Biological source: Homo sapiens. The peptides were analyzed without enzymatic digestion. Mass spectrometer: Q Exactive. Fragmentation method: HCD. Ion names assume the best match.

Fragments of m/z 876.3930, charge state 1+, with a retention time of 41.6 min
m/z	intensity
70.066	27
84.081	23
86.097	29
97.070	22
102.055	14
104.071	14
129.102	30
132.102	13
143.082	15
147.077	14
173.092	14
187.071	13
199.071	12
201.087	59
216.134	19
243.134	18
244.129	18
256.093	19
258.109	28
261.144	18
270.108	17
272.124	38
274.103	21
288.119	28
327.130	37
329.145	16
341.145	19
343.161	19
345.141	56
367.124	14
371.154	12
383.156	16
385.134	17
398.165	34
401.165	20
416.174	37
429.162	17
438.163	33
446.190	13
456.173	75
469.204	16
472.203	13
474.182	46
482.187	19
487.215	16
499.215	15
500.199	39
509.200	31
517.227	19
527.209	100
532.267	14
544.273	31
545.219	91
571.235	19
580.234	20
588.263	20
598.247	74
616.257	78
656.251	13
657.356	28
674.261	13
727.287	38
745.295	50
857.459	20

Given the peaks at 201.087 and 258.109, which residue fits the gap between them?
The spacing comes out at 57.022. That corresponds to glycine (G), residue mass 57.021.

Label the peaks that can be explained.
m/z 132.102: y1
m/z 261.144: y2
m/z 532.267: y5
m/z 201.087: b2
m/z 258.109: b3
m/z 345.141: b4
m/z 474.182: b5
m/z 545.219: b6
m/z 616.257: b7
m/z 745.295: b8
m/z 243.134: y2-18
m/z 327.130: b4-18
m/z 456.173: b5-18
m/z 527.209: b6-18
m/z 598.247: b7-18
m/z 727.287: b8-18
m/z 173.092: a2
m/z 446.190: a5
m/z 517.227: a6
m/z 588.263: a7
m/z 143.082: int AA
m/z 187.071: int EG
m/z 256.093: int EGS-18
m/z 270.108: int SEA-18
m/z 272.124: int EAA
m/z 274.103: int EGS
m/z 288.119: int SEA
m/z 401.165: int EAAE
m/z 86.097: immonium L/I
m/z 102.055: immonium E

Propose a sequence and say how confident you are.
AEGSEAAEL
Posterior probability: 99%

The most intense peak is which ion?
It is b6-18 at m/z 527.209: the first 6 residues (AEGSEA), charge 1+ after loss of water.

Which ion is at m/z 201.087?
It is b2 at m/z 201.087: the first 2 residues (AE), charge 1+.